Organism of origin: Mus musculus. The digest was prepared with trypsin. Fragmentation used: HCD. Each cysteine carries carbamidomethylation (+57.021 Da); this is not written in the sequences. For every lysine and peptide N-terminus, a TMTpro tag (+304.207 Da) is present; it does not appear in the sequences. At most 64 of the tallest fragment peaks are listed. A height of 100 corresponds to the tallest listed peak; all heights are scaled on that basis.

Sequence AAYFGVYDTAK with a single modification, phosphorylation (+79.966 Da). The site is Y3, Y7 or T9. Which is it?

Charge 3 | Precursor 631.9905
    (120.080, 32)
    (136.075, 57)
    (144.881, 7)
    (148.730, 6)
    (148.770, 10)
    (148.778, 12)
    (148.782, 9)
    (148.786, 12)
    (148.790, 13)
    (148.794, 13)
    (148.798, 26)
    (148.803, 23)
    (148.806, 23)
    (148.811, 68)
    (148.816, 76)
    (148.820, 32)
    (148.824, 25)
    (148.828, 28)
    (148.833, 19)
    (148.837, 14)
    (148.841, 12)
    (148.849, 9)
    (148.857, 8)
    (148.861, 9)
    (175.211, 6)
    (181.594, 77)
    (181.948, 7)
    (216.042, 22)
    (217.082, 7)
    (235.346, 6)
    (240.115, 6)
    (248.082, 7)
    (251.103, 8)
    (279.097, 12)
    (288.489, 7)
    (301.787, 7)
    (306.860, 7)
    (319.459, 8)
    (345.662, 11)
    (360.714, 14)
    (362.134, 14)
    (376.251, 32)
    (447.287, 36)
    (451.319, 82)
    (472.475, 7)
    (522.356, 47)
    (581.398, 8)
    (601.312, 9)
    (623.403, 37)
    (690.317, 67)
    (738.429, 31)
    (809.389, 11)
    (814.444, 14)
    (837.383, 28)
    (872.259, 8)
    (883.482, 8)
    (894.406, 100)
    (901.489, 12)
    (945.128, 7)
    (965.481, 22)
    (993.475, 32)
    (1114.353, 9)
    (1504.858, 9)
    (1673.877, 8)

The answer is Y3, corresponding to AAY[+79.9663]FGVYDTAK. Checked against b3 at 690.317, b5 at 894.406 and b6 at 993.475: Y3 fits, no fit for Y7. Modification at Y3 explains y3 at 623.403, b3 at 690.317 and b5 at 894.406; modification at T9 does not.

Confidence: confident, 99%
Ions assigned: 120.08: Imm-F; 136.08: Imm-Y; 216.04: Imm-Y(ph); 217.08: int(DT); 251.10: int(YD-CO); 279.10: int(YD); 360.71: y4-H2O²⁺; 376.25: b1; 447.29: b2; 451.32: y1; 522.36: y2; 623.40: y3; 690.32: b3; 738.43: y4; 809.39: a4; 837.38: b4; 883.48: y5-H2O; 894.41: b5; 901.49: y5; 965.48: a6; 993.48: b6